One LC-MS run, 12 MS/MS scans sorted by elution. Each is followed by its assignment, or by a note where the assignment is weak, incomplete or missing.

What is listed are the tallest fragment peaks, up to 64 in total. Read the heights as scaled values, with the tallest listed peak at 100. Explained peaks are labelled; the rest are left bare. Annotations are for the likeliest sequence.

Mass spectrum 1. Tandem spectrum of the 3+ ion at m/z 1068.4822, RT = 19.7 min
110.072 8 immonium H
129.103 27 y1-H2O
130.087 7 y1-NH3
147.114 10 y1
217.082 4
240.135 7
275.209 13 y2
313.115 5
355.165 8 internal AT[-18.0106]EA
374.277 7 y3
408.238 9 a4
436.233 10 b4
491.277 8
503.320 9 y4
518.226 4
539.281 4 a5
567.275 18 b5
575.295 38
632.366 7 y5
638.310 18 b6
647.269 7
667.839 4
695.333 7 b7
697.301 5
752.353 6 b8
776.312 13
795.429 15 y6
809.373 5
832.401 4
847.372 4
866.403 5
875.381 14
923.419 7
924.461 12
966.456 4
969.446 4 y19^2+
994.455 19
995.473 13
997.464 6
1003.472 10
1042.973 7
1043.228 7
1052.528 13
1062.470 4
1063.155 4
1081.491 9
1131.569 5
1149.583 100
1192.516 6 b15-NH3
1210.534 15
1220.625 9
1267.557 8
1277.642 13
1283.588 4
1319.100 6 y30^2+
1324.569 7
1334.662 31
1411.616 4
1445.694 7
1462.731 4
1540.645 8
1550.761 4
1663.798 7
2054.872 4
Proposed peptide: IGQHMAGGAGGASGGGSEGGSQGGAT[-18.0106]EAEYEEVKK
Reliability: 0.10
Runners-up: IGQHMAGGAGGASGGGS[-18.0106]EGGSQGGATEAEYEEVKK, 0.10; IGQHMAGGAGGASGGGSEGGS[-18.0106]QGGATEAEYEEVKK, 0.10

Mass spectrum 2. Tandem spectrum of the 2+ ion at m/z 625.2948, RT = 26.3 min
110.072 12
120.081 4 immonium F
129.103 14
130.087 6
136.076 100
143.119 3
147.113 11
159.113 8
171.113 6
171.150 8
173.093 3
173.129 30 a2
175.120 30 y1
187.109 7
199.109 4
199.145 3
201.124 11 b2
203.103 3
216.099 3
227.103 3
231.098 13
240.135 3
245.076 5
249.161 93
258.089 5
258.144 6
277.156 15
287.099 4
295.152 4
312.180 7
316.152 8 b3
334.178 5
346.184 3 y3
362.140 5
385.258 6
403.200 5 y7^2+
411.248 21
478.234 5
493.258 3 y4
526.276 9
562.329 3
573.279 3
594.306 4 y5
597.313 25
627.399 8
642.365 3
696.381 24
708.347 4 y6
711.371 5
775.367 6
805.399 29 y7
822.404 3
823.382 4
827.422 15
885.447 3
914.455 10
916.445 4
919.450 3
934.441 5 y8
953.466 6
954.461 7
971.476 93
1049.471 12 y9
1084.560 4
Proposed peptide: SLDEPNTFGNR
Reliability: 0.99
PTMs: none | Intensity explained: 19% | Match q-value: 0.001

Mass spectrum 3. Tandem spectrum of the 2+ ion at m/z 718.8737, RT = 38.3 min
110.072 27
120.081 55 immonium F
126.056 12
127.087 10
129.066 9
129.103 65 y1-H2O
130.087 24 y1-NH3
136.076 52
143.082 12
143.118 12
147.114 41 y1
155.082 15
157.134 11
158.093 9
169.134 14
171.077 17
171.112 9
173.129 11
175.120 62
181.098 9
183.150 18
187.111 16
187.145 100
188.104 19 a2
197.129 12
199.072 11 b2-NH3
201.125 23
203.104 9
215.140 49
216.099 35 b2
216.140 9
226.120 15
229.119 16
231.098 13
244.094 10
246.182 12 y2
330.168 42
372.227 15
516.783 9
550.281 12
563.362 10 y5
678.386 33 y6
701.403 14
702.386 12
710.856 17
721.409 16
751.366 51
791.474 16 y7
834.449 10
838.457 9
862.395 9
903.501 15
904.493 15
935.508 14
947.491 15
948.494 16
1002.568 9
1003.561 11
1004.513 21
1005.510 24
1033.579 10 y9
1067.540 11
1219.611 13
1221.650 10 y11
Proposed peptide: NTSTNQIN[+0.9840]GFIVK
Reliability: 0.99
PTMs: deamidation on N8 | Intensity explained: 26% | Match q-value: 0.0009

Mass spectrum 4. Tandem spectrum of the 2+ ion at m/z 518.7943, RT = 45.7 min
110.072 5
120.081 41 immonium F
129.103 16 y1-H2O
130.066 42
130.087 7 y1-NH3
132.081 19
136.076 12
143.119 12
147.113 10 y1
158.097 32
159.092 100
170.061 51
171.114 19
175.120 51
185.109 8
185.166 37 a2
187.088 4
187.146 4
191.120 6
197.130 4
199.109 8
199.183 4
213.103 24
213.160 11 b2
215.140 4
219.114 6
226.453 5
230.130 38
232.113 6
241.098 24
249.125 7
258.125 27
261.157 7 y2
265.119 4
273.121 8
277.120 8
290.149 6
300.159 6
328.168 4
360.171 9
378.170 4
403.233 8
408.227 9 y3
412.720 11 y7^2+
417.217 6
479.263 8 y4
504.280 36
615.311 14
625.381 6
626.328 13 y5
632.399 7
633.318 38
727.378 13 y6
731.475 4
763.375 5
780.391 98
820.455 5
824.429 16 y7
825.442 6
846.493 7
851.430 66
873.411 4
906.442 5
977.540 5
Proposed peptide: VLPTFAFNK
Reliability: 0.98
PTMs: none | Intensity explained: 18% | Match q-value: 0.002

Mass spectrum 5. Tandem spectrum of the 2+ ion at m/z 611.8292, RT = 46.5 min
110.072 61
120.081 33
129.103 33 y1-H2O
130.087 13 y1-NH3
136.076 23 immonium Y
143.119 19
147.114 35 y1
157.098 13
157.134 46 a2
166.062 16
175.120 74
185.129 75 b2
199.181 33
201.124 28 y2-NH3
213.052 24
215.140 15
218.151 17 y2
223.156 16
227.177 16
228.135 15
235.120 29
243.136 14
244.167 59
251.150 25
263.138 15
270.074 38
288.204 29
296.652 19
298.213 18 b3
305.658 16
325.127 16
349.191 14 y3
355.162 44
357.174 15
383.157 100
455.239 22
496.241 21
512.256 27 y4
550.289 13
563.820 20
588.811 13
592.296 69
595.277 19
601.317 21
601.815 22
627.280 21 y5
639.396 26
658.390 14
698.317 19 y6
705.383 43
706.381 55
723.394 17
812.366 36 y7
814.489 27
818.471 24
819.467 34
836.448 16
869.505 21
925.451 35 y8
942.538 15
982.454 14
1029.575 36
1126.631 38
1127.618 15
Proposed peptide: IAILNAN[+0.9840]YMAK
Reliability: 0.98
PTMs: deamidation on N7 | Intensity explained: 24% | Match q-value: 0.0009

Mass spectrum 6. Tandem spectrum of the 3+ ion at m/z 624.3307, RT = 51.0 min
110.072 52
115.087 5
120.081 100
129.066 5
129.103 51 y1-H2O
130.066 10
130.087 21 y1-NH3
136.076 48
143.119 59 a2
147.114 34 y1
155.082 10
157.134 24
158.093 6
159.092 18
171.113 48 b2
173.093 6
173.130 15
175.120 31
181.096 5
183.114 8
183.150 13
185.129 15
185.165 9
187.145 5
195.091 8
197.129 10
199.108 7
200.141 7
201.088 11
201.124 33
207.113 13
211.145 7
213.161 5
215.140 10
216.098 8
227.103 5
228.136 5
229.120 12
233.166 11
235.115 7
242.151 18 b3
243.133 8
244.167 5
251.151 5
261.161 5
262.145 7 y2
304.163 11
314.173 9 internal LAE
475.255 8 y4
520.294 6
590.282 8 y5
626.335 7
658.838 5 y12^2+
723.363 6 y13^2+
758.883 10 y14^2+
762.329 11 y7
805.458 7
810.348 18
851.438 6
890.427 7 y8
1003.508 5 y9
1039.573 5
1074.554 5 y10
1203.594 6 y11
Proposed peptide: GLALAEIEALKGDN[+0.9840]NVDK
Reliability: 0.90
Runners-up: GLALAEIEALKGDNN[+0.9840]VDK, 0.05
PTMs: deamidation on N14 | Intensity explained: 34% | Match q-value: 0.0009

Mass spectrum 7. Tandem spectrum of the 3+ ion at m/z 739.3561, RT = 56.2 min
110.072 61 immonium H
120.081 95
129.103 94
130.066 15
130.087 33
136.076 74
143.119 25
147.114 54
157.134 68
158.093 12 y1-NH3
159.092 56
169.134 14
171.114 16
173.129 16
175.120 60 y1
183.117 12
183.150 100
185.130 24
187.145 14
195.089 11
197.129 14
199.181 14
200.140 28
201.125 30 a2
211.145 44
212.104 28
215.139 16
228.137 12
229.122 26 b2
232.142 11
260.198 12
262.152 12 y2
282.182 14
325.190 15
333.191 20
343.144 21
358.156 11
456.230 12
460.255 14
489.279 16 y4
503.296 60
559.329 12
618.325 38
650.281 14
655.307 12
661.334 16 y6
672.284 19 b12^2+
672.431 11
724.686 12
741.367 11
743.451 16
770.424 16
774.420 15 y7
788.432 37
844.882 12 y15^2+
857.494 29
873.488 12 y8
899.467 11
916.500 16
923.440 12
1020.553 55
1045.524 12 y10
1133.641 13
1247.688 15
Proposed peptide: VEVVTPEEHLGDVIGDLNSR with a calcium ion in place of two protons (+37.947 Da); the site is not settled
Reliability: 0.40

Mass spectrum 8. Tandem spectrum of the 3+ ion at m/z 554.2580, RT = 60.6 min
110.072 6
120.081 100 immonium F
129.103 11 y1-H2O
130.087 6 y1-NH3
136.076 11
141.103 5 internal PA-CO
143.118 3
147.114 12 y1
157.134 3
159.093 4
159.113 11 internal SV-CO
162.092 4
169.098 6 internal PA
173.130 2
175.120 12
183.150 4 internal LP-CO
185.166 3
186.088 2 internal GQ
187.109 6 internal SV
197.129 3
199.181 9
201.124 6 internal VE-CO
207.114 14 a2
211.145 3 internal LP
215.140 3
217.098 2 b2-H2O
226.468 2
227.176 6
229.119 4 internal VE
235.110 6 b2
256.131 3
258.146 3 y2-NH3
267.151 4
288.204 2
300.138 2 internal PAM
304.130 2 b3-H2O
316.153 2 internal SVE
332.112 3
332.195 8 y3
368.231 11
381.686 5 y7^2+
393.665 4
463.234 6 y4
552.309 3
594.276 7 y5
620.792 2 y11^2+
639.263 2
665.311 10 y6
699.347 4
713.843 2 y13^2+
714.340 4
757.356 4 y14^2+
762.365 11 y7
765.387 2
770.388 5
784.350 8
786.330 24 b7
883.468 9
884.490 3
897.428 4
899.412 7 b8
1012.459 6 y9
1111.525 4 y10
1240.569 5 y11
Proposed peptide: FSSVEVDLPAMMGQK plus a sodium ion in place of a proton (+21.982 Da), site not determined
Reliability: 0.90

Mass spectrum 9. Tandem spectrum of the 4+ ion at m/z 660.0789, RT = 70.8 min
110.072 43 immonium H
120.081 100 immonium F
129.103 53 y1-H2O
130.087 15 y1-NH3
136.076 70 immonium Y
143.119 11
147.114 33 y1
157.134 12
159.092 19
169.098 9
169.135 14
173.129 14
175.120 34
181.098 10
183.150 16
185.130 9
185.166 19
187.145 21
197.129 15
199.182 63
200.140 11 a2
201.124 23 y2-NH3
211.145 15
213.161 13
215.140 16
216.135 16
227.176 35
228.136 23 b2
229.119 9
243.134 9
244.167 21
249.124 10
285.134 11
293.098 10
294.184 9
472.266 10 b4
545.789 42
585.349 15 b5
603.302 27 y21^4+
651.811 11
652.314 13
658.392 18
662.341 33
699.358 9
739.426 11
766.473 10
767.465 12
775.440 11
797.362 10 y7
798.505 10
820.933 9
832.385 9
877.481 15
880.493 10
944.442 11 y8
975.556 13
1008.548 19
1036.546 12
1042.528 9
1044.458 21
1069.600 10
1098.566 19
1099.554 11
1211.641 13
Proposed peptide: VQMLLPVTIGDYTDFFSSMHHAK
Reliability: 0.65

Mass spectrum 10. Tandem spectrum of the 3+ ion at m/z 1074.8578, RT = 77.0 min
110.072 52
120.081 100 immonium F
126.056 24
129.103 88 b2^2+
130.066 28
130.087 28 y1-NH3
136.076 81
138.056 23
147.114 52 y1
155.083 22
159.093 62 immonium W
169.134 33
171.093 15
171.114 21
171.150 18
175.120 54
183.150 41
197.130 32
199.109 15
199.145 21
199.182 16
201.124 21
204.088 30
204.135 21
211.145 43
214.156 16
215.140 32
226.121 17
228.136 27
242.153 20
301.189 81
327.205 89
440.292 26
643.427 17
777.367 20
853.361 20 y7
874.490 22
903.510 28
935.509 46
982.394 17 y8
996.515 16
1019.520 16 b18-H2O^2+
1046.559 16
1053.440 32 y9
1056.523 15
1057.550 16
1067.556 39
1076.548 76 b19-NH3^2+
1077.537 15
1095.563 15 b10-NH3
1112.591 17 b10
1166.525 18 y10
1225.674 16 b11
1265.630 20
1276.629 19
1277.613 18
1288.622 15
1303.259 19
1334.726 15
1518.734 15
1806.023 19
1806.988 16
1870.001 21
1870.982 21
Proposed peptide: KKIEDAIDQAISWLDSNQLAEADEFEDK at M+1
Reliability: 0.85
PTMs: none | Intensity explained: 29% | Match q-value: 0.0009

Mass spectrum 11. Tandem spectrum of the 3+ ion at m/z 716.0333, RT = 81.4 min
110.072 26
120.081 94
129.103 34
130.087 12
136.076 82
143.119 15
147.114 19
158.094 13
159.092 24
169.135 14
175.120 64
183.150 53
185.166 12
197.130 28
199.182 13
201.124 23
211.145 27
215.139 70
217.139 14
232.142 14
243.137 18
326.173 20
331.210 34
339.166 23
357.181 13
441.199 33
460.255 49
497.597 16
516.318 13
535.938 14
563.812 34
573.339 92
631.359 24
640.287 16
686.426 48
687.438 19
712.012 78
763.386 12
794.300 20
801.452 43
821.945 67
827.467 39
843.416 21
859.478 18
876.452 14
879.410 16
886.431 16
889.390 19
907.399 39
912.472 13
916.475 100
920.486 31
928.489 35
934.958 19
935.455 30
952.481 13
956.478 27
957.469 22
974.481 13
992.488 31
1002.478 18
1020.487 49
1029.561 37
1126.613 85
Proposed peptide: no peptide assigned

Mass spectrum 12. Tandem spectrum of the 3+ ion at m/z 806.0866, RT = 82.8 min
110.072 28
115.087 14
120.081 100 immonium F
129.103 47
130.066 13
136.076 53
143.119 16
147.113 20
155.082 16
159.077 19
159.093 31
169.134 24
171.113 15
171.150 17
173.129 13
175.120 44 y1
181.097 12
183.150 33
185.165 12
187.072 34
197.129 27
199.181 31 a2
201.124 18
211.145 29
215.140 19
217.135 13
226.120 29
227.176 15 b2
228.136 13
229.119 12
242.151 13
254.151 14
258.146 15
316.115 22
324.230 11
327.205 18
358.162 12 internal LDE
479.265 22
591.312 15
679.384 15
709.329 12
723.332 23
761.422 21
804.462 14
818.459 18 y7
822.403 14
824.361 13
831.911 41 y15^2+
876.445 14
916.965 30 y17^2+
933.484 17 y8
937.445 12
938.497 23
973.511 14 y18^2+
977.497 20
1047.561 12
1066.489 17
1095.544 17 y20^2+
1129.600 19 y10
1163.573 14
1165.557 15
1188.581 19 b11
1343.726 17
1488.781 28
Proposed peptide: LLDELGIPAEDVPVDQFTPLGR plus a sodium ion in place of a proton (+21.982 Da), site not determined
Reliability: 0.40

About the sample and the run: Proteins were subjected to digestion with trypsin. Fragmentation: HCD.